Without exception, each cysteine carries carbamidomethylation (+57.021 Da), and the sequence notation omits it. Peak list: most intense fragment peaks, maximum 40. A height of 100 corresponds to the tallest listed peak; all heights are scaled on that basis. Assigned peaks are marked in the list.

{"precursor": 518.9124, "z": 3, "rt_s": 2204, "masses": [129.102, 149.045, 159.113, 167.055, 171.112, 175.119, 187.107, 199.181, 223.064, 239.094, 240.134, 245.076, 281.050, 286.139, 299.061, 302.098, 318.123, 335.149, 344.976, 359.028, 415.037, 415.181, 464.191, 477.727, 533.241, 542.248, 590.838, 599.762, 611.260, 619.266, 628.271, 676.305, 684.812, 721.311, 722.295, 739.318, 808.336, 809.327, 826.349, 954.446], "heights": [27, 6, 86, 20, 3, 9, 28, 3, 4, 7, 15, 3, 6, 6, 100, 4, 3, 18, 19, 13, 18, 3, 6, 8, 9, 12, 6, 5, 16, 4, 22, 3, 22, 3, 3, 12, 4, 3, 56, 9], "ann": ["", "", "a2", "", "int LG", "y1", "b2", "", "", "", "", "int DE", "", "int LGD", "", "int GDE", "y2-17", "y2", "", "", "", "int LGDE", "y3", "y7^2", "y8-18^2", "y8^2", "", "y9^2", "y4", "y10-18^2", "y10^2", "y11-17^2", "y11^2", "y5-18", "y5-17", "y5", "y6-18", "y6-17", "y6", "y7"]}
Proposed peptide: SVLGDEKSQFECR
Estimated probability: 0.99
PTMs: only the fixed ones
Elemental formula: C64H103N19O24S
Mass error: +0.6 ppm
Intensity explained: 60%
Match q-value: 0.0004
Protein: Citron Rho-interacting kinase (CIT, O14578)
Species: Homo sapiens
Observed mass: 1553.715 Da
Order not fixed by the main ion series: S1-V2

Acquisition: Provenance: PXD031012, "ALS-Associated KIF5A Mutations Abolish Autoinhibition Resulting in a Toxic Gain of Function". The sample originates from Homo sapiens. Enzyme: trypsin.